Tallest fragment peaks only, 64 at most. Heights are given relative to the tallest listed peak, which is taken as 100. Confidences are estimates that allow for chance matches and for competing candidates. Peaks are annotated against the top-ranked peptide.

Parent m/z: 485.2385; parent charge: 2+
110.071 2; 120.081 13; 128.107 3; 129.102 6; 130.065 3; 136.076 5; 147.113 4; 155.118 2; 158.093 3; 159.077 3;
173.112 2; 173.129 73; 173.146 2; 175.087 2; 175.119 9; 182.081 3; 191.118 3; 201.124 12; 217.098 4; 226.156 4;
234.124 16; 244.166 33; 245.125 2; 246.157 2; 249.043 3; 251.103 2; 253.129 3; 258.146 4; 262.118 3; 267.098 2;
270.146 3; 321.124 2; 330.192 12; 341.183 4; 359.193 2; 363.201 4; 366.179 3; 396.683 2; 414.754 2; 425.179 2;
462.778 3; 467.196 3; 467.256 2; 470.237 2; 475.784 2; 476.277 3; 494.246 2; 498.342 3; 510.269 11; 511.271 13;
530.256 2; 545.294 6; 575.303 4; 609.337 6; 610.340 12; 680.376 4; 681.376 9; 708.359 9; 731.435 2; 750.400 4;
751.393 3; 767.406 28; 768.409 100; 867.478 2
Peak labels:
ion	m/z
y1	147.113
y2	244.166
y3	359.193
y5	545.294
y6	708.359
b2	262.118
b3	425.179
y1-H2O	129.102
y2-H2O	226.156
y3-H2O	341.183
a2	234.124
F immonium	120.081
Y immonium	136.076
First choice: NFYSVDPK (confidence 0.99)
Mods: none
Chemical formula: C45H64N10O14
Monoisotopic mass: 968.4603 Da
Precursor error: +2.2 ppm
Explained intensity: 22%
Bond coverage: 5 of 7
Residues the ladder does not order: N1-F2, S4-V5
Looks chimeric with: TVSAVFTSR (2+, m/z 484.26): y1 175.119, b2 201.124, y3 363.201, y4 510.269, y5 609.337, y6 680.376, y7 767.406

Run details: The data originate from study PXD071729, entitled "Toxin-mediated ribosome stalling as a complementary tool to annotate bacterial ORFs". Species of origin: Mycobacterium tuberculosis H37Rv. Peptides were generated by digestion with trypsin. Instrument: Orbitrap Eclipse.